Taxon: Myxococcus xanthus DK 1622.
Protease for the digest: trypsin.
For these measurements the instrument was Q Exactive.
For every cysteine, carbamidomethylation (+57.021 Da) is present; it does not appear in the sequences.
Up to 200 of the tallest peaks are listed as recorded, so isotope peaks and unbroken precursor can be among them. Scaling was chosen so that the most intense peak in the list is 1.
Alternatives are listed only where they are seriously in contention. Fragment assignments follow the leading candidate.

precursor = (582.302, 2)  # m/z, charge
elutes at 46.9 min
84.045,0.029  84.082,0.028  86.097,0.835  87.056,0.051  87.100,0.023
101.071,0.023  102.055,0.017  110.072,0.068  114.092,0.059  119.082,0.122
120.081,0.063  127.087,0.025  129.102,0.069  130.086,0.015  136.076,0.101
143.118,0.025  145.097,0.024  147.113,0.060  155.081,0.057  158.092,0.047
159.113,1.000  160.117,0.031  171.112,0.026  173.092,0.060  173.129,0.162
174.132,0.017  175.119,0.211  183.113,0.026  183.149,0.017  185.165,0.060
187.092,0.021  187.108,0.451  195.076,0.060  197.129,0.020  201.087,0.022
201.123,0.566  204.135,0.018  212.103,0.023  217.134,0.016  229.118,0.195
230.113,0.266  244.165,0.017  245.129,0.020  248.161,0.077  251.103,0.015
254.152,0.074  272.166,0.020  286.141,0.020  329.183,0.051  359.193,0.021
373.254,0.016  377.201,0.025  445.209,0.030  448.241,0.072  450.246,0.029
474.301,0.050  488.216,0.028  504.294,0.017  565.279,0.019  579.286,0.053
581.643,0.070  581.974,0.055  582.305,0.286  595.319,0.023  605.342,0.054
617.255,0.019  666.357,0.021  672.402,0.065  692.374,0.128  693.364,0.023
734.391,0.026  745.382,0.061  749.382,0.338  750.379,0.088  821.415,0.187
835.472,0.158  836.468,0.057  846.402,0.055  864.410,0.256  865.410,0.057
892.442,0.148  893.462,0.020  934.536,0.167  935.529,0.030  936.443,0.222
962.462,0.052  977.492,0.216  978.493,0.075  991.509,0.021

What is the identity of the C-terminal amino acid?
K, lysine.

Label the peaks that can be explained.
159.113 [a2] | 86.097 [immonium L/I] | 201.123 [int ID-CO] | 187.108 [b2] | 749.382 [y7] | 864.410 [y8] | 977.492 [y9] | 229.118 [int ID] | 750.379 [y7 isotope] | 248.161 [y2] | 978.493 [y9 isotope] | 448.241 [y4] | 129.102 [y1-H2O] | 120.081 [immonium F] | 173.092 [int AE-CO] | 147.113 [y1] | 865.410 [y8 isotope] | 155.081 [int GP] | 846.402 [y8-H2O] | 160.117 [a2 isotope] | 445.209 [int PFAE] | 84.045 [immonium E-H2O] | 84.082 [immonium K-NH3] | 127.087 [int GP-CO] | 377.201 [y3] | 595.319 [y5] | 87.100 [immonium L/I isotope] | 201.087 [int AE] | 359.193 [y3-H2O] | 245.129 [int PF] | 286.141 [int IDG] | 102.055 [immonium E] | 217.134 [int PF-CO] | 130.086 [y1-NH3]

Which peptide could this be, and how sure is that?
SVIDGPFAETK [99%]

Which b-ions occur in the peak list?
b2.

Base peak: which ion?
m/z 159.113 is labelled a2, which refers to the first 2 residues (SV), charge 1+, minus CO.

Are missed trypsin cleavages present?
Missed sites: 0.

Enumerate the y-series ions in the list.
y1, y2, y3, y4, y5, y7, y8 and y9.